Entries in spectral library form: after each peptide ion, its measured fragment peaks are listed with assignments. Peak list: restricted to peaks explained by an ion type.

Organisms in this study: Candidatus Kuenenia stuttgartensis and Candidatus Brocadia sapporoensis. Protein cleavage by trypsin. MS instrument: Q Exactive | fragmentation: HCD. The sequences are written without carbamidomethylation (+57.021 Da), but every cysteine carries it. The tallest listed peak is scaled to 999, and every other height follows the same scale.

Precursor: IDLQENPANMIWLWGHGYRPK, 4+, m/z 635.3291
201.124	999	a2+
229.119	584	b2+
244.167	211	y2+
283.142	363	int(NPA)
357.179	212	int(DLQ)
359.177	266	int(NMI)
372.153	173	int(QEN)
379.211	179	y6++
453.237	175	b4-NH3+
500.762	279	y8++
557.300	226	y9++
599.302	163	b5+
620.359	500	y5+
650.344	527	y10++
696.326	259	b6-NH3+
713.352	669	b6+
757.408	238	y6+
814.434	722	y7+
829.429	190	y13++
1000.508	780	y8+
1113.603	362	y9+
1299.695	236	y10+
1300.689	284	y10+ isotope
Chance of being right: 99%

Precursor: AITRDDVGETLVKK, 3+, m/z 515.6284
129.103	979	y1-H2O+
130.087	137	y1-NH3+
147.113	244	y1+
157.134	999	a2+
159.077	69	int(GE-CO)
185.129	158	b2+
187.072	117	int(GE)
187.145	116	int(IT-CO)
215.140	117	int(IT)
228.172	192	int(VK)
257.198	92	y2-H2O+
258.182	31	a3+
270.110	55	int(GET-H2O)
275.209	404	y2+
288.120	95	int(GET)
294.707	40	y5++
314.208	35	int(TLV)
327.665	43	b6-H2O++
350.225	46	y6-H2O++
374.277	213	y3+
387.741	56	y7++
401.205	59	int(GETL)
487.362	120	y4+
488.212	274	int(TRDD)
557.309	32	b5+
588.411	221	y5+
654.323	33	b6-H2O+
671.877	34	y12-H2O++
672.333	798	b6+
680.879	274	y12++
717.453	48	y6+
737.419	37	y13++
756.466	35	y7-H2O+
771.404	100	b7+
774.475	195	y7+
828.424	218	b8+
929.467	30	a9+
957.468	84	b9+
1040.511	46	b10-H2O+
Chance of being right: 99%

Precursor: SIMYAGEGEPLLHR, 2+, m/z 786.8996
110.072	675	H immonium
136.076	999	Y immonium
158.093	123	y1-NH3+
173.130	440	a2+
175.120	475	y1+
201.124	643	b2+
244.094	122	int(GEG)
312.181	127	y2+
332.165	161	b3+
635.401	383	y5+
821.464	199	y7+
950.510	123	y8+
1007.524	340	y9+
1078.580	327	y10+
1241.636	133	y11+
Chance of being right: 99%

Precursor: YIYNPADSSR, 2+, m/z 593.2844
86.097	999	L/I immonium
87.056	35	N immonium
88.040	29	D immonium
112.088	31	R-NH3 immonium
136.076	630	Y immonium
175.120	159	y1+
249.161	409	a2+
277.155	115	b2+
316.654	54	y6++
349.184	109	y3+
632.304	243	y6+
746.343	71	y7+
909.409	207	y8+
Chance of being right: 99%